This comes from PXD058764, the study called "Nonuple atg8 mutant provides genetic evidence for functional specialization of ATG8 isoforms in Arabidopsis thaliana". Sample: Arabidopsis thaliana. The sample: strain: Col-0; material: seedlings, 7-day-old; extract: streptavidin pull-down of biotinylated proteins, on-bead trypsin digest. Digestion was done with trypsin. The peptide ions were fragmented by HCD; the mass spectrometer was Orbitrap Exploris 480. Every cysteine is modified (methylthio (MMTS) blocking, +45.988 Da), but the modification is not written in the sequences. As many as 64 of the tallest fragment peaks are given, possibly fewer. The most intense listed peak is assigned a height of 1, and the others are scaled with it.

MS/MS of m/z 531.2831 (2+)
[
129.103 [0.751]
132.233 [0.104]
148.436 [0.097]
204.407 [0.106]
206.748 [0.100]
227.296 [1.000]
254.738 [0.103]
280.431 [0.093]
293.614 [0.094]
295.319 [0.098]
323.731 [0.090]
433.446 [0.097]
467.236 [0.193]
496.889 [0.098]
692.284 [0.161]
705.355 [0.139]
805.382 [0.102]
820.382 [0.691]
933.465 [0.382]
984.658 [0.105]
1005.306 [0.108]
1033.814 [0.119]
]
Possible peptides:
- KLDEDASRK (confidence 0.90)
PTMs: none | Error: +0.3 ppm | Backbone bonds with an ion: 3 of 8 | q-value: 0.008 | From protein: Late embryogenesis abundant protein At3g53040 (At3g53040, Q9LF88) | Residues: 352-360 | Residues the ladder does not order: E4-K9
Marked peaks: y1-H2O (129.103); y7 (820.382); y8 (933.465); y8^2 (467.236); y6 (705.355)